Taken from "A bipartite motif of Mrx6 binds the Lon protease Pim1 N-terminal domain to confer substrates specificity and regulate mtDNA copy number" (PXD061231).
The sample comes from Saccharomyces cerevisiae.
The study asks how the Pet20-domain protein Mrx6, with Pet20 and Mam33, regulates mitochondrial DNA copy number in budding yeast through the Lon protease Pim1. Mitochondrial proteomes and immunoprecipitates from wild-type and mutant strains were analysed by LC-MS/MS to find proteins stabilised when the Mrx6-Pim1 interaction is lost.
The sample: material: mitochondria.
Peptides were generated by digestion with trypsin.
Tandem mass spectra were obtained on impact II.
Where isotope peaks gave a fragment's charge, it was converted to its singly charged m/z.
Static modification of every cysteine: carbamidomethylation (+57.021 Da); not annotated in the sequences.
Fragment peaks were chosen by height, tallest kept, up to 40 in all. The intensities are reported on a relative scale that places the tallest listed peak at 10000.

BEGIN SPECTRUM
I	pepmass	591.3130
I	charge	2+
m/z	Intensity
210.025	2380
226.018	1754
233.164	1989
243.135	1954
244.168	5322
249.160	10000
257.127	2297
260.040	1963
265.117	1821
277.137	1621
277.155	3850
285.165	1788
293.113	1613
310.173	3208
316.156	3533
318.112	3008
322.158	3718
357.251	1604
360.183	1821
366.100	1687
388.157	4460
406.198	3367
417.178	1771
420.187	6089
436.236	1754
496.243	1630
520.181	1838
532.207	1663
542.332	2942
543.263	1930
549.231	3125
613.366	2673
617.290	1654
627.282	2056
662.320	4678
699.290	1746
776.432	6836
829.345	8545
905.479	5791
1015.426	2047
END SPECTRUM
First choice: YLEYAANIPK, probability 99%
Modified residues: none | Molecular formula: C56H84N12O16 | Theoretical neutral mass: 1180.6128 Da | Precursor error: -1.2 ppm | Explained intensity: 41% | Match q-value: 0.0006 | Protein's organism: Saccharomyces cerevisiae
Labelled peaks: 244.17: y2; 357.25: y3; 542.33: y5; 613.37: y6; 776.43: y7; 905.48: y8; 277.16: b2; 406.20: b3; 249.16: a2; 257.13: int. AAN; 420.19: int. YAAN